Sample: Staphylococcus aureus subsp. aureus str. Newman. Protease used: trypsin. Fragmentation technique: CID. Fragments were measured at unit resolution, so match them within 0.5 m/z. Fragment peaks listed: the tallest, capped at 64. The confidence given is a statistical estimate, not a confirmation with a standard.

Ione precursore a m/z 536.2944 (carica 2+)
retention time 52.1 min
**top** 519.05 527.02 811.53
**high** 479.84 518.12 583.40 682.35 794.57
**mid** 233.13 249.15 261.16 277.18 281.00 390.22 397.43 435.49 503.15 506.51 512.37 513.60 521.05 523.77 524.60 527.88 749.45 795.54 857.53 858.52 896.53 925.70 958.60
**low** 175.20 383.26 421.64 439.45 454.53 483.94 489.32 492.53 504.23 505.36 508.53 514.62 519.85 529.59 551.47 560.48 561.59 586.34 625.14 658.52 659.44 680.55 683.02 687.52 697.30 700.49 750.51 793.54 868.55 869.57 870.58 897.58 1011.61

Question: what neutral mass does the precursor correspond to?
Taking the proton mass 1.00728 off the m/z and then multiplying by 2 gives 1070.574 Da.

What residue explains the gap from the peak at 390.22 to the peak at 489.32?
Difference 99.10, in line with valine (V) (residue mass 99.07).

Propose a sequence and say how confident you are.
IFEVAEHVK, confident

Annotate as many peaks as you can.
- a2, 233.13
- b2, 261.16
- y3, 383.26
- b3, 390.22
- y7-H2O²⁺, 397.43
- y8²⁺, 479.84
- b4, 489.32
- y4, 512.37
- p-H2O²⁺, 527.02
- b5, 560.48
- y5, 583.40
- y6, 682.35
- y7-H2O, 793.54
- y7, 811.53
- y8, 958.60

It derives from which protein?
Nicotinate phosphoribosyltransferase (nadC, A0A0H3K9A0), residues 474 to 482.

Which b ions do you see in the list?
b2, b3, b4 and b5.